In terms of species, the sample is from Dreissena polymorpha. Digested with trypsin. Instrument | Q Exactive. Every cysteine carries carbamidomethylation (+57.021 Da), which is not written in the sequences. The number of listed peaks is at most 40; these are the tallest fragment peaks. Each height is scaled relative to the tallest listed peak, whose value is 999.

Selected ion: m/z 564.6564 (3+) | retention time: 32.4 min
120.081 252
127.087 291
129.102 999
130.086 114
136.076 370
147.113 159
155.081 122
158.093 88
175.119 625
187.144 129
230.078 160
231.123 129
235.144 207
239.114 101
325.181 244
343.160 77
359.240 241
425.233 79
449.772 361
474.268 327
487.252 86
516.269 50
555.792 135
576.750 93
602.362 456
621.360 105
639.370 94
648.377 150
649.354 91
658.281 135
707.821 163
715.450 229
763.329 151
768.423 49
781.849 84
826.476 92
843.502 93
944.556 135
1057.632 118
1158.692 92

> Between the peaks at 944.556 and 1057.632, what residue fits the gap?
Subtraction gives 113.076, which matches the residue mass of leucine or isoleucine (L/I) (113.084).

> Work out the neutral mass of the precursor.
It comes to 1690.947 Da, via (m/z − 1.00728) × 3.

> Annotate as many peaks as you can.
175.119 (y1 +R); 359.240 (y3 +AL); 474.268 (y4 +D); 602.362 (y5 +K); 715.450 (y6 +I); 843.502 (y7 +Q); 944.556 (y8 +T); 1057.632 (y9 +L); 1158.692 (y10 +T); 648.377 (y11^2 +H); 155.081 (b2 +GP); 425.233 (b8^2); 158.093 (y1-17); 826.476 (y7-17); 639.370 (y11-18^2); 516.269 (b5-18); 127.087 (a2); 239.114 (int(HT))

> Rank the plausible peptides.
GPNKHTLTQIKDALR
Estimated confidence: 99%

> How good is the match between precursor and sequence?
m/z calculated: 564.6566. Resulting error: -0.3 ppm.